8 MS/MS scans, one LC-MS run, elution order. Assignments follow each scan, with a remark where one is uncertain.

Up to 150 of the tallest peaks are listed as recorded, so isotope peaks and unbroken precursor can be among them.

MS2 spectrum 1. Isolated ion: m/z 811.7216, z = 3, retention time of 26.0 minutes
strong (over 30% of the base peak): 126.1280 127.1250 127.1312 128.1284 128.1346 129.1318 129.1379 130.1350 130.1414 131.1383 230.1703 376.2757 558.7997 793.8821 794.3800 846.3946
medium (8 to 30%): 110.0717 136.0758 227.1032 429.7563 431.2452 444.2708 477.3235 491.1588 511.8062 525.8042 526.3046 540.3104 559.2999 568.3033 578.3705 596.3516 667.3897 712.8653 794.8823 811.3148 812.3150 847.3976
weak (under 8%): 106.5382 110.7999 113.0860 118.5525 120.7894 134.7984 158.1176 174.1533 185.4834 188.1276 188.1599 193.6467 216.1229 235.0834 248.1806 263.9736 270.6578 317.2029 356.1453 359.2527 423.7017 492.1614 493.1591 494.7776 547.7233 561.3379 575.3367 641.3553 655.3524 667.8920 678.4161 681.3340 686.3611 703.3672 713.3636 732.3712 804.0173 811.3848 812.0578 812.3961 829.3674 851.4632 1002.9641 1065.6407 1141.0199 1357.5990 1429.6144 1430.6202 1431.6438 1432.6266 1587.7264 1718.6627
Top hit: (+229.16)-SNHYDPEEDEEYYRK(+229.16) via the M+1 peak - confident
PTMs: a TMT 6/10/11-plex tag on the N-terminus and a TMT 6/10/11-plex tag on K15; Theoretical neutral mass: 2431.1334 Da; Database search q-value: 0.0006; Neutral mass: 2432.143 Da (M+1 peak)
Explained peaks: {"110.0717": "H immonium", "126.1280": "reporter ion", "127.1250": "reporter ion", "127.1312": "reporter ion", "128.1284": "reporter ion", "128.1346": "reporter ion", "129.1318": "reporter ion", "129.1379": "reporter ion", "130.1350": "reporter ion", "130.1414": "reporter ion", "131.1383": "reporter ion", "136.0758": "Y immonium", "227.1032": "int PE", "230.1703": "intact tag", "317.2029": "b1", "356.1453": "int PEE", "359.2527": "y1-NH3", "376.2757": "y1", "423.7017": "b5(2+)", "429.7563": "y4(2+)", "431.2452": "b2", "540.3104": "a3", "558.7997": "y6(2+)", "559.2999": "y6(2+) isotope", "568.3033": "b3", "678.4161": "y3-NH3", "793.8821": "y10(2+)", "794.3800": "y10(2+) isotope", "794.8823": "y10(2+) 2nd isotope", "811.3848": "prec(3+)", "829.3674": "b5-NH3", "846.3946": "b5", "847.3976": "b5 isotope"}

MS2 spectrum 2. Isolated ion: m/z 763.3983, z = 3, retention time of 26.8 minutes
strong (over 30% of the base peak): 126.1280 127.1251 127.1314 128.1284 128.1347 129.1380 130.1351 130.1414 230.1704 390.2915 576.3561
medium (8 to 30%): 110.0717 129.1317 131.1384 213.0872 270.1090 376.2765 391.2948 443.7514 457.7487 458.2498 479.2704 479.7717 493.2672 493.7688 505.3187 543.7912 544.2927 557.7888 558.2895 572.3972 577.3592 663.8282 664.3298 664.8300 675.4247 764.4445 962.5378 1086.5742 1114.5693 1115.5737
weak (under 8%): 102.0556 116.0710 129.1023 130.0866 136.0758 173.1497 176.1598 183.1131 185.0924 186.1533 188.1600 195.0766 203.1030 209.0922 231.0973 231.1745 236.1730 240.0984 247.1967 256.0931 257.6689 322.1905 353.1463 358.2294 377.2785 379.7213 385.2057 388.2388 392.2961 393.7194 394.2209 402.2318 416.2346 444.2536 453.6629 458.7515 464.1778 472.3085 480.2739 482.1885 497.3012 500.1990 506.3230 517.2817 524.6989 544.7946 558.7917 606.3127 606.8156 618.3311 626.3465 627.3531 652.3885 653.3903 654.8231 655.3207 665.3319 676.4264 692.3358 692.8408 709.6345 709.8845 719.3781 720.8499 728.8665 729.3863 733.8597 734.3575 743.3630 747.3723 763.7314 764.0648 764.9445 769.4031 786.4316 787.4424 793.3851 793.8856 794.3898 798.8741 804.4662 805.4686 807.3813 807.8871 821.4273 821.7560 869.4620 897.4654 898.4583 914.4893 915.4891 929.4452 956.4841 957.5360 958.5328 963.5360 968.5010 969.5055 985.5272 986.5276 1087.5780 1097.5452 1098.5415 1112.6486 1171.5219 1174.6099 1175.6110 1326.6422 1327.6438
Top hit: unassigned
Neutral mass: 2287.173 Da

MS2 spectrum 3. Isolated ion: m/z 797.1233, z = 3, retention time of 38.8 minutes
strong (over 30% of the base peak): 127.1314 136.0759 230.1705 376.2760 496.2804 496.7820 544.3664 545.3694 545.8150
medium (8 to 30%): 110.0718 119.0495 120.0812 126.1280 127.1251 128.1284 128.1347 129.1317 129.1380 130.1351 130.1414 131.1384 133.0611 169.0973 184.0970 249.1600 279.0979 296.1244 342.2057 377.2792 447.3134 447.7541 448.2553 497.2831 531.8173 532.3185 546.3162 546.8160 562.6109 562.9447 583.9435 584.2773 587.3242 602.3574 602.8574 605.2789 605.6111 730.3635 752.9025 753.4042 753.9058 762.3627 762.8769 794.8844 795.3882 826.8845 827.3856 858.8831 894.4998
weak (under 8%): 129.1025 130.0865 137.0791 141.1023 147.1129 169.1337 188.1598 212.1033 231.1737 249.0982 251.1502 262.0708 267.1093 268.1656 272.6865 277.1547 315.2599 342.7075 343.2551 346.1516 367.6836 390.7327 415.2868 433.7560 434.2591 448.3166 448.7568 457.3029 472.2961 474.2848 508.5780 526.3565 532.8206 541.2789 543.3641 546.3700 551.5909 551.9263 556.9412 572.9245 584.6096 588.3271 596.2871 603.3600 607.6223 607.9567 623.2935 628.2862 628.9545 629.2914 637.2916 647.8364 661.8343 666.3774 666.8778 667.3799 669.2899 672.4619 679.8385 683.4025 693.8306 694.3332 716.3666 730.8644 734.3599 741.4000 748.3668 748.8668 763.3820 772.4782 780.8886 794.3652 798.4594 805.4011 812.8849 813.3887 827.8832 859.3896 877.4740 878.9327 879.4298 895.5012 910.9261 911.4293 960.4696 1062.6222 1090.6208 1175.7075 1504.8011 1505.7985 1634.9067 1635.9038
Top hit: (+229.16)-ARPEPNPVIEGDLK(+100.02)PAK(+229.16) - probable
PTMs: a TMT 6/10/11-plex tag on the N-terminus, succinylation on K14 and a TMT 6/10/11-plex tag on K17; Theoretical neutral mass: 2388.3419 Da; Neutral mass: 2388.348 Da
Explained peaks: {"126.1280": "reporter ion", "127.1251": "reporter ion", "127.1314": "reporter ion", "128.1284": "reporter ion", "128.1347": "reporter ion", "129.1317": "reporter ion", "129.1380": "reporter ion", "130.1351": "reporter ion", "130.1414": "reporter ion", "131.1384": "reporter ion", "230.1705": "intact tag", "231.1737": "intact tag isotope", "272.6865": "y3(2+)", "342.2057": "b4(2+)", "342.7075": "b4(2+) isotope", "376.2760": "y1", "377.2792": "y1 isotope", "390.7327": "b5(2+)", "447.3134": "y2", "447.7541": "b6(2+)", "448.2553": "b6(2+) isotope", "448.3166": "y2 isotope", "448.7568": "b6(2+) 2nd isotope", "496.2804": "b7(2+)", "496.7820": "b7(2+) isotope", "497.2831": "b7(2+) 2nd isotope", "526.3565": "y3-H2O", "544.3664": "y3", "545.3694": "y3 isotope", "545.8150": "b8(2+)", "546.3162": "b8(2+) isotope", "546.3700": "y3 2nd isotope", "546.8160": "b8(2+) 2nd isotope", "602.3574": "b9(2+)", "602.8574": "b9(2+) isotope", "603.3600": "b9(2+) 2nd isotope", "666.3774": "b4-NH3", "666.8778": "b10(2+)", "667.3799": "b10(2+) isotope", "683.4025": "b4", "752.9025": "b12(2+)", "753.4042": "b12(2+) isotope", "753.9058": "b12(2+) 2nd isotope", "772.4782": "y4", "877.4740": "b6-NH3", "894.4998": "b6", "895.5012": "b6 isotope", "1062.6222": "a8", "1090.6208": "b8", "1504.8011": "b12", "1505.7985": "b12 isotope"}

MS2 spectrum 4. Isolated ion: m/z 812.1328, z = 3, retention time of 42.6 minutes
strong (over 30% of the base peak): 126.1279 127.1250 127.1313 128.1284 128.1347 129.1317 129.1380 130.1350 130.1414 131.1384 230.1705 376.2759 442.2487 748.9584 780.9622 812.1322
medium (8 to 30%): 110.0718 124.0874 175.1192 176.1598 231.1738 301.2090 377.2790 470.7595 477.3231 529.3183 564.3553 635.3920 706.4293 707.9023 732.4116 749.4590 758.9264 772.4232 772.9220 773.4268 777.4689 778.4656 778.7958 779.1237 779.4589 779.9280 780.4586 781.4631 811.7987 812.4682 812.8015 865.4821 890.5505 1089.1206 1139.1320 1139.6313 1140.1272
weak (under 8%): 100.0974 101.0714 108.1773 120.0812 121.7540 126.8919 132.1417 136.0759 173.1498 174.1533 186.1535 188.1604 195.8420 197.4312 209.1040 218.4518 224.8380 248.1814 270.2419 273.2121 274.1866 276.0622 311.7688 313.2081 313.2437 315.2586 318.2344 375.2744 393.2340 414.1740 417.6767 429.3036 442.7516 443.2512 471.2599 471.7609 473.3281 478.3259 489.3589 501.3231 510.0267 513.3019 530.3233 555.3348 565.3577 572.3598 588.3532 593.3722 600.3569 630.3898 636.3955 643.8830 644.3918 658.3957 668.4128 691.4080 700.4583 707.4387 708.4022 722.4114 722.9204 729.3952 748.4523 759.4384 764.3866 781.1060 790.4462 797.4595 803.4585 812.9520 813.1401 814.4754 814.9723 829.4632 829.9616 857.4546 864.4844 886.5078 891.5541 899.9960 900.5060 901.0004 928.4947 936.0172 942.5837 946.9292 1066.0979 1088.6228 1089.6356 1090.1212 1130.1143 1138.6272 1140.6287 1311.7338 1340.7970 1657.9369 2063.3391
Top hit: (+229.16)-AK(+100.02)AEQAK(+229.16)EEIAAASTK(+229.16) via the M+1 peak - probable
PTMs: a TMT 6/10/11-plex tag on the N-terminus, succinylation on K2, a TMT 6/10/11-plex tag on K7 and a TMT 6/10/11-plex tag on K16; Theoretical neutral mass: 2432.3731 Da; Neutral mass: 2433.377 Da (M+1 peak)
Explained peaks: {"101.0714": "Q immonium", "126.1279": "reporter ion", "127.1250": "reporter ion", "127.1313": "reporter ion", "128.1284": "reporter ion", "128.1347": "reporter ion", "129.1317": "reporter ion", "129.1380": "reporter ion", "130.1350": "reporter ion", "130.1414": "reporter ion", "131.1384": "reporter ion", "132.1417": "reporter ion isotope", "230.1705": "intact tag", "231.1738": "intact tag isotope", "273.2121": "a1", "301.2090": "b1", "376.2759": "y1", "377.2790": "y1 isotope", "477.3231": "y2", "478.3259": "y2 isotope", "501.3231": "a2", "529.3183": "b2", "530.3233": "b2 isotope", "564.3553": "y3", "565.3577": "y3 isotope", "572.3598": "a3", "600.3569": "b3", "635.3920": "y4", "636.3955": "y4 isotope", "706.4293": "y5", "707.4387": "y5 isotope", "707.9023": "b8(2+)", "708.4022": "b8(2+) isotope", "729.3952": "b4", "772.4232": "b9(2+)", "772.9220": "b9(2+) isotope", "773.4268": "b9(2+) 2nd isotope", "777.4689": "y6", "778.4656": "y6 isotope", "811.7987": "prec(3+)", "812.1322": "prec(3+) isotope", "812.4682": "prec(3+) 2nd isotope", "812.8015": "prec(3+) 3rd isotope", "829.4632": "a5", "857.4546": "b5", "864.4844": "b11(2+)", "890.5505": "y7", "891.5541": "y7 isotope", "899.9960": "b12(2+)", "928.4947": "b6"}

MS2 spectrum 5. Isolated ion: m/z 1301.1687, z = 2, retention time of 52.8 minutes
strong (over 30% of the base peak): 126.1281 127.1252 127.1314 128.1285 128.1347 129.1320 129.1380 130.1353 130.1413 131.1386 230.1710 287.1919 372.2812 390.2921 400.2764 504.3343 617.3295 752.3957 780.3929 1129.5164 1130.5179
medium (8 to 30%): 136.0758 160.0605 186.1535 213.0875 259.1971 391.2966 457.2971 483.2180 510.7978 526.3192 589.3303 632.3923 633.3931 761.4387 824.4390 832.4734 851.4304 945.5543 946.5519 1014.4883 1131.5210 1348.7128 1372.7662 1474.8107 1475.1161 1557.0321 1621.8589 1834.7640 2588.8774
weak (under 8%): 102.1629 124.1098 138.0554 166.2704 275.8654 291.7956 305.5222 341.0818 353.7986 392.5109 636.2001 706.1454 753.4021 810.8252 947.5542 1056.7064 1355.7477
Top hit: unknown
Neutral mass: 2600.323 Da

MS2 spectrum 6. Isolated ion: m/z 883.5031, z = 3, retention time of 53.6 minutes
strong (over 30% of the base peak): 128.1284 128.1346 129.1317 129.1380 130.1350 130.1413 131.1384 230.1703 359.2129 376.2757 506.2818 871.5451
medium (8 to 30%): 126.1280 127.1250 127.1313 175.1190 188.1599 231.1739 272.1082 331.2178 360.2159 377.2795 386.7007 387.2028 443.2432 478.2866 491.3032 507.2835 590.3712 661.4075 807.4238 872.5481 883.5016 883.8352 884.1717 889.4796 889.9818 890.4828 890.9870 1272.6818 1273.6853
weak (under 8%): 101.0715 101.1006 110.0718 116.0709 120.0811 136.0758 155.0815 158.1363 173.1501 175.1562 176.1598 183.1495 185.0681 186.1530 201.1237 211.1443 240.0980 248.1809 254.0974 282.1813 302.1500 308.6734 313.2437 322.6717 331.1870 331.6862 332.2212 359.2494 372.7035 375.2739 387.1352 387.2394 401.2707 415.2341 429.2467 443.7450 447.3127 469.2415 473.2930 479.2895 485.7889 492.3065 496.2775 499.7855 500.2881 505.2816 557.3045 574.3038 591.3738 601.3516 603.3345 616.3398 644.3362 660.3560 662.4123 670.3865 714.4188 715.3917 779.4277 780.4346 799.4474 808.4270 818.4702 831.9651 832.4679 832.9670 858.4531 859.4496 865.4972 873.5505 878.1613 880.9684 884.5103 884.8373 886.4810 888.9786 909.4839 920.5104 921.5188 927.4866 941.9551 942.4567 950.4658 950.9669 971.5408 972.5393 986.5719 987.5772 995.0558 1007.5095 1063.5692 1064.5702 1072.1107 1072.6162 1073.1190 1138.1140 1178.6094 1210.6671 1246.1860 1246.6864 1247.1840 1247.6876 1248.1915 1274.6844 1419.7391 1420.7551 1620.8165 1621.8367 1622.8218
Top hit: (+229.16)-EFPGFLE(+14.02)NQK(+229.16)DPLAVDK(+229.16) - probable
PTMs: a TMT 6/10/11-plex tag on the N-terminus, methylation on E7, a TMT 6/10/11-plex tag on K10 and a TMT 6/10/11-plex tag on K17; Theoretical neutral mass: 2647.4830 Da; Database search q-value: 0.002; Neutral mass: 2647.487 Da
Explained peaks: {"101.0715": "Q immonium", "120.0811": "F immonium", "126.1280": "reporter ion", "127.1250": "reporter ion", "127.1313": "reporter ion", "128.1284": "reporter ion", "128.1346": "reporter ion", "129.1317": "reporter ion", "129.1380": "reporter ion", "130.1350": "reporter ion", "130.1413": "reporter ion", "131.1384": "reporter ion", "155.0815": "int PG", "183.1495": "int PL-CO", "211.1443": "int PL", "230.1703": "intact tag", "231.1739": "intact tag isotope", "282.1813": "int PLA", "302.1500": "int FPG", "331.2178": "a1", "332.2212": "a1 isotope", "359.2129": "b1", "359.2494": "y1-NH3", "360.2159": "b1 isotope", "376.2757": "y1", "377.2795": "y1 isotope", "415.2341": "int PGFL", "473.2930": "y2-H2O", "478.2866": "a2", "479.2895": "a2 isotope", "491.3032": "y2", "492.3065": "y2 isotope", "496.2775": "int PLAVD", "506.2818": "b2", "507.2835": "b2 isotope", "590.3712": "y3", "591.3738": "y3 isotope", "601.3516": "int QK(+229.16)D", "603.3345": "b3", "660.3560": "b4", "661.4075": "y4", "662.4123": "y4 isotope", "715.3917": "int NQK(+229.16)D", "779.4277": "a5", "780.4346": "a5 isotope", "807.4238": "b5", "808.4270": "b5 isotope", "831.9651": "b10(2+)", "832.4679": "b10(2+) isotope", "832.9670": "b10(2+) 2nd isotope", "871.5451": "y6", "872.5481": "y6 isotope", "873.5505": "y6 2nd isotope", "880.9684": "b11-NH3(2+)", "883.5016": "prec(3+)", "883.8352": "prec(3+) isotope", "884.1717": "prec(3+) 2nd isotope", "884.5103": "prec(3+) 3rd isotope", "889.4796": "b11(2+)", "889.9818": "b11(2+) isotope", "890.4828": "b11(2+) 2nd isotope", "890.9870": "b11(2+) 3rd isotope", "920.5104": "b6", "921.5188": "b6 isotope", "986.5719": "y7", "987.5772": "y7 isotope", "1063.5692": "b7", "1064.5702": "b7 isotope", "1072.1107": "y15(2+)", "1072.6162": "y15(2+) isotope", "1073.1190": "y15(2+) 2nd isotope"}

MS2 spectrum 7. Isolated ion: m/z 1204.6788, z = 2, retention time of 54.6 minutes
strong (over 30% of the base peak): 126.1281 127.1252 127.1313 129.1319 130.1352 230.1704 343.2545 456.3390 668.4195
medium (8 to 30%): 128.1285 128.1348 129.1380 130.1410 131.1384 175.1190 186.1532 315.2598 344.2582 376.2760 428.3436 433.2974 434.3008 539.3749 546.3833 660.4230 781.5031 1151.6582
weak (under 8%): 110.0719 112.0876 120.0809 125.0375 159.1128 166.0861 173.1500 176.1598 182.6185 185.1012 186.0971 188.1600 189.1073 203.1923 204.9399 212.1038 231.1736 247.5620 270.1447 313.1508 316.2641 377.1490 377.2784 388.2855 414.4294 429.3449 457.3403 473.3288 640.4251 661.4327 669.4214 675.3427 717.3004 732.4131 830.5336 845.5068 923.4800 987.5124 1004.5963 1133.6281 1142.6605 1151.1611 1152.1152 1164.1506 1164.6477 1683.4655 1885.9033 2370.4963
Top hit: (+229.16)-LIM(+15.99)ELTGGGRESSGLNLGK(+229.16) via the M+2 peak - confident
PTMs: a TMT 6/10/11-plex tag on the N-terminus, oxidation on M3 and a TMT 6/10/11-plex tag on K19; Theoretical neutral mass: 2405.3354 Da; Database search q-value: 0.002; Neutral mass: 2407.343 Da (M+2 peak)
Explained peaks: {"112.0876": "R-NH3 immonium", "126.1281": "reporter ion", "127.1252": "reporter ion", "127.1313": "reporter ion", "128.1285": "reporter ion", "128.1348": "reporter ion", "129.1319": "reporter ion", "129.1380": "reporter ion", "130.1352": "reporter ion", "130.1410": "reporter ion", "131.1384": "reporter ion", "230.1704": "intact tag", "231.1736": "intact tag isotope", "315.2598": "a1", "316.2641": "a1 isotope", "343.2545": "b1", "344.2582": "b1 isotope", "376.2760": "y1", "377.2784": "y1 isotope", "428.3436": "a2", "429.3449": "a2 isotope", "433.2974": "y2", "434.3008": "y2 isotope", "456.3390": "b2", "457.3403": "b2 isotope", "539.3749": "b3-CH4SO", "546.3833": "y3", "660.4230": "y4", "661.4327": "y4 isotope", "668.4195": "b4-CH4SO", "669.4214": "b4-CH4SO isotope", "732.4131": "b4", "781.5031": "b5-CH4SO", "830.5336": "y6", "845.5068": "b5", "1004.5963": "y8", "1133.6281": "y9"}

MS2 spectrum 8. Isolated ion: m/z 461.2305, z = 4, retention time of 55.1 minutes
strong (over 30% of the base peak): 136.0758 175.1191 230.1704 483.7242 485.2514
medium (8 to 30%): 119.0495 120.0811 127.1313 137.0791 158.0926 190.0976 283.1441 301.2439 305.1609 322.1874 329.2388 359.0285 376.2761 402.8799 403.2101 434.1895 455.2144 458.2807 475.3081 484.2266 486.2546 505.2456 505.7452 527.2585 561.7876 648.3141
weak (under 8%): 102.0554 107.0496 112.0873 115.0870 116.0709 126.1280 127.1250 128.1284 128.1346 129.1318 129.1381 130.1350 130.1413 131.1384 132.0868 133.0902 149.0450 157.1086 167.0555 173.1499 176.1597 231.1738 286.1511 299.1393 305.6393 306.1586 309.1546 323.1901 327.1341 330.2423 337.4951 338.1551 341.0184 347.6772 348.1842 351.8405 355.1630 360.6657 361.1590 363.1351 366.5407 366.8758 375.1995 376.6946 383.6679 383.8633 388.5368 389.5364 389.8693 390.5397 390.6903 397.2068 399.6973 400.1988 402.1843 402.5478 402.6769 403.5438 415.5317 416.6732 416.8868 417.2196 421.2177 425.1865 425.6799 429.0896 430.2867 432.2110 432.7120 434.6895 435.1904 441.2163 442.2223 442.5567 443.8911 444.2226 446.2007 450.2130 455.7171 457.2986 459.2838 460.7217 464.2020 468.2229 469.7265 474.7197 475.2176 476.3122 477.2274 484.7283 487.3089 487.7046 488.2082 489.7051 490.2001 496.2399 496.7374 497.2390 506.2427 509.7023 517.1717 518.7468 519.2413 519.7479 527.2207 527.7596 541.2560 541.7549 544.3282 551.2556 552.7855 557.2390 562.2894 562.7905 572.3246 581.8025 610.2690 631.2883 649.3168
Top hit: none found
Neutral mass: 1840.893 Da

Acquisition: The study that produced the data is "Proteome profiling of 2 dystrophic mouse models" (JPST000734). The sample originates from Mus musculus. Recorded for this sample: strain: C57BL/6 background; material: tibialis anterior muscle; health: mixed: healthy and Duchenne muscular dystrophy models; time: 80 weeks of age; multiplexed genotypes: wild type, mdx, mdx52 (3 mice each); fraction: IEF fraction 49. Protease: trypsin. For these measurements the instrument was Q Exactive and fragmentation was done by HCD.